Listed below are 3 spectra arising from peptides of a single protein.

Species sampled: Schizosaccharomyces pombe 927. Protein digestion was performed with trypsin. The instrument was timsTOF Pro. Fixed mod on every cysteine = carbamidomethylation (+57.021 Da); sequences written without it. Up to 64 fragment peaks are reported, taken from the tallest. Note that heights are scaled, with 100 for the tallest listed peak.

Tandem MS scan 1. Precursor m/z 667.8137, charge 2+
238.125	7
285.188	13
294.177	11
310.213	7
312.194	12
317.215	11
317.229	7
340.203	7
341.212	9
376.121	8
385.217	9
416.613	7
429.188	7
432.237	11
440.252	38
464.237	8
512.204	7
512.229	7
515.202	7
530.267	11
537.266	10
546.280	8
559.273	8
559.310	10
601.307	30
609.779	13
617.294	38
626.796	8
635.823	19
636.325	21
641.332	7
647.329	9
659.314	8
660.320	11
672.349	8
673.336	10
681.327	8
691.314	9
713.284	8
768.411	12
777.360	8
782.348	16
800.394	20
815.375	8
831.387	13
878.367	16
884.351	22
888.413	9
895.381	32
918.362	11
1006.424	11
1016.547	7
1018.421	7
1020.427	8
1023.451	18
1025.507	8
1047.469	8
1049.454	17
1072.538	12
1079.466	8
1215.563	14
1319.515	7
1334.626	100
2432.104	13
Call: TPLQNSM(ox)DDLGK, 0.99
Annotated peaks: 317.215 (y3) | 432.237 (y4) | 895.381 (y8) | 1023.451 (y9) | 512.229 (y9^2+) | 617.294 (y11^2+) | 312.194 (b3) | 440.252 (b4) | 641.332 (b6) | 1018.421 (b9) | 831.387 (y8-CH4SO) | 878.367 (y8-NH3) | 1006.424 (y9-NH3) | 1072.538 (y10-CH4SO) | 1215.563 (y11-H2O) | 294.177 (b3-H2O) | 537.266 (b5-NH3) | 635.823 (precursor-CH4SO^2+) | 659.314 (precursor-NH3^2+) | 1334.626 (precursor) | 636.325 (precursor-CH4SO^2+ isotope)

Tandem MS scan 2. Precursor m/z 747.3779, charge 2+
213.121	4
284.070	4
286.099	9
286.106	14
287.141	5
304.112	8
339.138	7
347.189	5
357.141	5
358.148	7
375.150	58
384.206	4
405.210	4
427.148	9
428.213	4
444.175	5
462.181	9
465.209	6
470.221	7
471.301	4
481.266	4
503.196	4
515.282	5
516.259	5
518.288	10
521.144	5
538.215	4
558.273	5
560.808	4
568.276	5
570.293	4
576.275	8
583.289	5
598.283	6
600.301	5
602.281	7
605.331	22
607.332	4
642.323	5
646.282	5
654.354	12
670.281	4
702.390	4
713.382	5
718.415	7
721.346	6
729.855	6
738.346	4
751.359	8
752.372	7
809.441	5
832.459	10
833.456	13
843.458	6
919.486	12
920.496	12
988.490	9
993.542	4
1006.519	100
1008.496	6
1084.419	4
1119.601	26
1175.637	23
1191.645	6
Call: SSEAISSNISLTER, 0.99
Annotated peaks: 405.210 (y3) | 518.288 (y4) | 605.331 (y5) | 718.415 (y6) | 832.459 (y7) | 919.486 (y8) | 1006.519 (y9) | 1119.601 (y10) | 304.112 (b3) | 375.150 (b4) | 988.490 (y9-H2O) | 286.106 (b3-H2O) | 357.141 (b4-H2O) | 470.221 (b5-H2O) | 920.496 (y8 isotope)

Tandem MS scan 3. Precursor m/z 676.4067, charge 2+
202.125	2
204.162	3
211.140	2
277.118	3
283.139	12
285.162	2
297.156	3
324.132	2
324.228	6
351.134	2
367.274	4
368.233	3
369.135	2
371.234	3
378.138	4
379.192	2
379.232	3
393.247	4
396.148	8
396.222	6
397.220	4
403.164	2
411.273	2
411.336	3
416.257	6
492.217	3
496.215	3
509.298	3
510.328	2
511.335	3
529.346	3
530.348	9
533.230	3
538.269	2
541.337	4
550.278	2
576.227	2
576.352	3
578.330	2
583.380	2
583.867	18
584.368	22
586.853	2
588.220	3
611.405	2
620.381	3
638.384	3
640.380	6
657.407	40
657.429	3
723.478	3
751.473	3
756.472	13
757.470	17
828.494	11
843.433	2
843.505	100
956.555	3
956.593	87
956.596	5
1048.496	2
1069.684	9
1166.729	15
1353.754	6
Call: NAPIISVQLLQR, 0.99
Annotated peaks: 416.257 (y3) | 529.346 (y4) | 657.407 (y5) | 756.472 (y6) | 843.505 (y7) | 956.593 (y8) | 1069.684 (y9) | 1166.729 (y10) | 583.867 (y10^2+) | 283.139 (b3) | 396.222 (b4) | 511.335 (y4-H2O) | 640.380 (y5-NH3) | 379.192 (b4-NH3) | 578.330 (b6-H2O) | 368.233 (a4) | 324.228 (int(PII)) | 510.328 (int(PIISV)) | 638.384 (int(PIISVQ)) | 584.368 (y10^2+ isotope)

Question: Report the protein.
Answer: Calcium-transporting ATPase 1 (pmr1, O59868).

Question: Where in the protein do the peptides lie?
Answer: SSEAISSNISLTER (179-192), TPLQNSMDDLGK (235-246), NAPIISVQLLQR (750-761).

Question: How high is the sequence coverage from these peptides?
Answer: Sequence coverage is 4% (38 of 899 residues).